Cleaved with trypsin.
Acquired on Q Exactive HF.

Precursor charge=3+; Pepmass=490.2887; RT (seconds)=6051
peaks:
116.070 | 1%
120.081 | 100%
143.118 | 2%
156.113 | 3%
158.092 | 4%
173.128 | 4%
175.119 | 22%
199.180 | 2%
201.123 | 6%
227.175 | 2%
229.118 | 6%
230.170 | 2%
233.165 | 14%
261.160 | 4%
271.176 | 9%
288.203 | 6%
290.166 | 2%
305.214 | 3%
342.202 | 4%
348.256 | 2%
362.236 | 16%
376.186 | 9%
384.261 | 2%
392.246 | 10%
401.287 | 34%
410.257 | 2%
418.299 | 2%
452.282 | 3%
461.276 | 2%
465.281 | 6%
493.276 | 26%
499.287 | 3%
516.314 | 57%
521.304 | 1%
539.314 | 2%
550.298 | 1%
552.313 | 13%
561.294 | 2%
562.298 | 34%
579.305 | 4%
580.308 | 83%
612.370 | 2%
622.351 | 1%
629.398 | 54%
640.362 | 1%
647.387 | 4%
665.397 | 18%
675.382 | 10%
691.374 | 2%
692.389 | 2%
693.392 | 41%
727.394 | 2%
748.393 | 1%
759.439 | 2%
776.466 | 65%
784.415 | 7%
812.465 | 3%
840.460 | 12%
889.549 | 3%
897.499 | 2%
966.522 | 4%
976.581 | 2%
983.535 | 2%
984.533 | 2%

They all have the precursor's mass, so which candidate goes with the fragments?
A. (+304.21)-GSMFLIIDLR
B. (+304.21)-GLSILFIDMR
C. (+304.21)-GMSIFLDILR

Candidate C.

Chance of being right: 0.99
Assignments:
120.081  imm(F)
580.308  b3
776.466  y6
516.314  y4
629.398  y5
693.392  b4
562.298  b3-H2O
401.287  y3
493.276  b2
175.119  y1
665.397  a4
362.236  b1
233.165  int IF-CO
552.313  a3
840.460  b5
675.382  b4-H2O
376.186  int FLD
271.176  y2-NH3
201.123  int SI
229.118  int LD
288.203  y2
465.281  a2
173.128  int SI-CO
342.202  int LDI
261.160  int IF
158.092  y1-NH3
889.549  y7
499.287  y4-NH3
305.214  whole tag
812.465  a5
976.581  y8
384.261  y3-NH3
759.439  y6-NH3
612.370  y5-NH3
461.276  int SIFL
199.180  int IL-CO
227.175  int IL